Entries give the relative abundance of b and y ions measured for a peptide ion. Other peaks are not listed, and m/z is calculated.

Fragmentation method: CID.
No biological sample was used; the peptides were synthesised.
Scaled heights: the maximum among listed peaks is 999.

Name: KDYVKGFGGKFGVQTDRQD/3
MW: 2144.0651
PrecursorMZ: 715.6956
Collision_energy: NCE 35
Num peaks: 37
209.606 20 y3++
244.129 100 b2
262.103 20 y2
407.193 40 b3
418.204 180 y3
419.727 10 b7++
431.207 10 y7++
448.237 20 b8++
506.261 120 b4
533.231 160 y4
540.795 190 b10++
597.299 70 y10++
614.330 140 b11++
625.810 80 y11++
634.279 500 y5
642.840 60 b12++
654.321 100 y12++
691.377 50 b6
692.375 280 b13++
727.855 60 y13++
756.365 999 y14++
762.338 310 y6
806.928 50 b15++
820.413 639 y15++
838.446 70 b7
861.406 130 y7
864.441 170 b16++
869.947 220 y16++
895.467 30 b8
918.428 360 y8
942.492 140 b17++
951.479 490 y17++
952.489 350 b9
1006.521 30 b18++
1008.992 549 y18++
1065.496 250 y9
1080.584 60 b10

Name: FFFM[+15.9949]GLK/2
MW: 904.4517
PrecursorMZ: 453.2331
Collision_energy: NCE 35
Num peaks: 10
147.113 20 y1
295.144 250 b2
317.218 40 y3
379.699 20 y6++
442.213 20 b3
464.254 50 y4
589.248 10 b4
611.322 999 y5
758.391 120 y6
759.353 100 b6

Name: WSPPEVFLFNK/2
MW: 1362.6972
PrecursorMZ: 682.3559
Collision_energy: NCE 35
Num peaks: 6
274.119 20 b2
521.308 10 y4
545.800 999 y9++
668.377 20 y5
993.540 30 y8
1090.593 110 y9

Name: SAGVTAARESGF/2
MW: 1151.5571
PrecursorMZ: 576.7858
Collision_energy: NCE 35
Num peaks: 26
166.086 10 y1
216.098 80 b3
223.108 90 y2
310.140 50 y3
315.166 240 b4
416.214 90 b5
419.706 30 y8++
422.220 20 b9++
439.182 70 y4
465.736 90 b10++
469.241 140 y9++
487.251 130 b6
494.246 200 b11++
497.751 210 y10++
533.270 90 y11++
558.288 360 b7
595.283 150 y5
666.321 290 y6
714.389 100 b8
737.358 290 y7
838.405 999 y8
843.432 140 b9
930.464 220 b10
937.474 20 y9
987.485 110 b11
994.495 100 y10

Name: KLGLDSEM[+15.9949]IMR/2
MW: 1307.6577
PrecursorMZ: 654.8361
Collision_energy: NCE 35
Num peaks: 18
242.186 125 b2
299.208 125 b3
412.292 125 b4
419.243 62 y3
502.260 187 b9++
527.319 624 b5
566.279 187 y4
590.789 312 y10++
614.351 437 b6
695.321 62 y5
743.393 187 b7
782.354 687 y6
897.380 624 y7
1003.513 250 b9
1010.465 187 y8
1067.486 999 y9
1134.553 125 b10
1180.570 562 y10

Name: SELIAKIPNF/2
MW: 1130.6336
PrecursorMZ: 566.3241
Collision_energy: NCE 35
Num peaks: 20
217.082 270 b2
280.129 30 y2
330.166 509 b3
377.182 819 y3
378.237 110 b7++
401.745 40 y7++
426.763 20 b8++
443.250 380 b4
458.287 210 y8++
483.785 140 b9++
490.266 120 y4
514.287 190 b5
618.361 280 y5
642.382 110 b6
689.398 999 y6
755.466 829 b7
802.482 380 y7
852.519 30 b8
915.566 270 y8
966.562 60 b9

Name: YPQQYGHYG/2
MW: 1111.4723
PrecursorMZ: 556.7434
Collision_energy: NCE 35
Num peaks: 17
239.103 210 y2
261.123 150 b2
376.162 60 y3
389.182 110 b3
426.685 120 y7++
433.183 320 y4
437.696 719 b7++
475.212 999 y8++
517.241 110 b4
519.227 679 b8++
596.246 270 y5
680.304 80 b5
724.305 230 y6
737.325 50 b6
852.363 200 y7
874.384 470 b7
949.416 40 y8

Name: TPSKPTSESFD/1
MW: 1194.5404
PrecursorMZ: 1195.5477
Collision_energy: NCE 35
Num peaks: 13
414.235 40 b4
511.287 10 b5
584.220 20 y5
612.335 50 b6
685.268 10 y6
699.367 50 b7
782.320 999 y7
828.410 360 b8
910.415 480 y8
915.442 160 b9
997.447 749 y9
1062.510 629 b10
1094.500 60 y10

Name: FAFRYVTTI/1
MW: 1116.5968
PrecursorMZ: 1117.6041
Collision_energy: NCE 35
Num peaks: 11
366.181 50 b3
433.266 40 y4
522.282 999 b4
596.329 20 y5
685.346 350 b5
752.430 220 y6
784.414 290 b6
885.462 210 b7
899.499 220 y7
970.536 130 y8
986.509 829 b8

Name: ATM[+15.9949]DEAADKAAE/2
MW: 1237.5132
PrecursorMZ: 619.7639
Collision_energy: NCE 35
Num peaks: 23
219.098 156 y2
290.135 31 y3
302.650 16 y6++
320.127 47 b3
418.230 234 y4
435.154 140 b4
475.200 47 b9++
510.719 343 b10++
533.257 562 y5
546.237 999 b11++
564.197 234 b5
584.245 94 y11++
604.294 421 y6
635.234 172 b6
675.331 187 y7
706.271 172 b7
804.373 172 y8
821.298 187 b8
919.400 203 y9
949.393 125 b9
1020.430 921 b10
1066.436 62 y10
1091.467 812 b11

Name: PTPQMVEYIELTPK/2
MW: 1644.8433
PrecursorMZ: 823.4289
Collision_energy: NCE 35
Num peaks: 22
244.166 10 y2
345.213 40 y3
458.297 10 y4
546.303 10 y9++
555.260 20 b5
587.340 20 y5
654.328 20 b6
700.424 20 y6
724.379 999 y12++
774.903 30 y13++
783.371 20 b7
863.487 30 y7
946.434 10 b8
992.530 70 y8
1059.518 20 b9
1091.598 80 y9
1188.561 20 b10
1222.639 80 y10
1301.645 20 b11
1350.697 10 y11
1402.692 30 b12
1447.750 70 y12